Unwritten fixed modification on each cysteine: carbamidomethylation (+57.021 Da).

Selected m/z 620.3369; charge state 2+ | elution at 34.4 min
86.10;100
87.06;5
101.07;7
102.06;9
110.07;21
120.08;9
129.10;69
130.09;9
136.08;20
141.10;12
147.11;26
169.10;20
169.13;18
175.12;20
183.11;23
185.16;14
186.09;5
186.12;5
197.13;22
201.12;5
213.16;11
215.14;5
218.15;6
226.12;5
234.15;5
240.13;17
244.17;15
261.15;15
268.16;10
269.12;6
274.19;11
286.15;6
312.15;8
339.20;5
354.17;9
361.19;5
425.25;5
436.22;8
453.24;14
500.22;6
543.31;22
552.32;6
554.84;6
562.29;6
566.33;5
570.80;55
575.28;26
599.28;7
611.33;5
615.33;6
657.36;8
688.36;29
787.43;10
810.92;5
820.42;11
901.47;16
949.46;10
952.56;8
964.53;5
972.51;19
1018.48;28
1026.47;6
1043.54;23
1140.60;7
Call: VPAANVLGQENK
Chance of being right: 99%
Mods: none | Molecular formula: C53H90N16O18 | Calculated mass: 1238.6619 Da | Bond coverage: 9 of 11 | Taxon: Nasonia vitripennis | Neutral mass: 1238.659 Da | Stretches of unproven order: G8-E10
Assigned peaks: {"Imm-L/I": 86.10, "Imm-N": 87.06, "Imm-Q": 101.07, "Imm-E": 102.06, "y1-H2O": 129.10, "y1-NH3": 130.09, "internal-PA-CO": 141.10, "y1": 147.11, "internal-PA": 169.10, "a2": 169.13, "internal-VL-CO": 185.16, "internal-AN": 186.09, "b2": 197.13, "internal-VL": 213.16, "internal-PAA": 240.13, "y2": 261.15, "b3": 268.16, "b4": 339.20, "internal-PAAN": 354.17, "a5": 425.25, "b5-NH3": 436.22, "b5": 453.24, "b6": 552.32, "y11-NH3++": 562.29, "internal-PAANVL": 566.33, "y11++": 570.80, "y5": 575.28, "p-H2O++": 611.33, "y6": 688.36, "y7": 787.43, "y8": 901.47, "y9": 972.51, "y10": 1043.54, "y11": 1140.60}

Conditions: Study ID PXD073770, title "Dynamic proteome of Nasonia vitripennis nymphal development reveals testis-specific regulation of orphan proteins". Species: Nasonia vitripennis. Cleavage enzyme: trypsin. Recorded on Q Exactive HF.